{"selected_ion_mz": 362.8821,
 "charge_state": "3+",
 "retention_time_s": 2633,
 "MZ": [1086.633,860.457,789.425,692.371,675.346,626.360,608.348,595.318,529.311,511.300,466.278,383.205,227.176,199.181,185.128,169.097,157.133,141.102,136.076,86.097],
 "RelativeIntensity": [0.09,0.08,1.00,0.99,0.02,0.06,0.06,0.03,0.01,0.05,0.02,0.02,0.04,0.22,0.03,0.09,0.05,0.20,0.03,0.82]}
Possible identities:
- IIAPPERKY (0.99)
Modifications: none | Theoretical neutral mass: 1085.6233 Da | Error: +1.0 ppm | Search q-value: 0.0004 | Observed mass: 1085.624 Da | Order taken from the database: R7-Y9
Identified fragments: 466.278 -> y3; 595.318 -> y4; 692.371 -> y5; 789.425 -> y6; 860.457 -> y7; 227.176 -> b2; 675.346 -> y5-NH3; 199.181 -> a2; 1086.633 -> precursor; 141.102 -> internal AP-CO; 157.133 -> internal IA-CO; 169.097 -> internal AP; 185.128 -> internal IA; 383.205 -> internal PER; 511.300 -> internal PERK; 608.348 -> internal PPERK; 86.097 -> Imm-L/I; 136.076 -> Imm-Y

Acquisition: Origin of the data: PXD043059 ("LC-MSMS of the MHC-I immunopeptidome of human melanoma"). Sample origin: Homo sapiens. The sample: extract: MHC class I immunoprecipitated peptides. Which protease was used? None; the peptides were measured undigested. The instrument used was orbitrap.